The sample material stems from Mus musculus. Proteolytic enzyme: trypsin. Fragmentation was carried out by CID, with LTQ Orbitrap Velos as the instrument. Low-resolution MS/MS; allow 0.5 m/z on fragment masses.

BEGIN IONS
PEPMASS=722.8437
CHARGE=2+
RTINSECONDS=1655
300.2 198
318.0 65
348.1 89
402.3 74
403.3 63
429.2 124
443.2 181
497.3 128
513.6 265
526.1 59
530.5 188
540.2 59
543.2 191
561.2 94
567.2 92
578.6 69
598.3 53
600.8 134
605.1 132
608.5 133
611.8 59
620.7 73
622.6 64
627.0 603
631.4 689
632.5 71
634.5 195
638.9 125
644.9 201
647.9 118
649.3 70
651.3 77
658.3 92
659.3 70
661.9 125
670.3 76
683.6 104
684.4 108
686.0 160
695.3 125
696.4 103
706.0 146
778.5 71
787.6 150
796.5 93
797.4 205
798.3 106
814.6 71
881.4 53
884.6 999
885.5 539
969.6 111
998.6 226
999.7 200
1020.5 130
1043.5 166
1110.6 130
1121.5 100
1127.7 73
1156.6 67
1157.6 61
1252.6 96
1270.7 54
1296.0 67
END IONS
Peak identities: {"y_3 +LNR": 402.3, "y_4 +Q": 530.5, "y_5 +T": 631.4, "y_7 +GV": 787.6, "y_8 +P": 884.6, "y_9 +N": 998.6, "y_10 +E": 1127.7, "b_2 +DW(ox)": 318.0, "b_4 +EN": 561.2, "b_5 +P": 658.3, "b_7 +GV": 814.6, "b_9 +TQ": 1043.5, "b_10 +L": 1156.6, "b_11 +N": 1270.7, "y_10-NH3": 1110.6, "b_2-H2O": 300.2, "b_3-H2O": 429.2, "b_4-H2O": 543.2, "b_7-H2O": 796.5, "b_7-NH3": 797.4, "b_11-H2O": 1252.6, "y_5+i": 632.5, "b_7-NH3+i": 798.3, "y_8+i": 885.5, "b_10+i": 1157.6}
Suggested sequence: DW(ox)ENPGVTQLNR
Est. probability: 0.75
Next best: something else (0.25)
Neutral mass: 1443.673 Da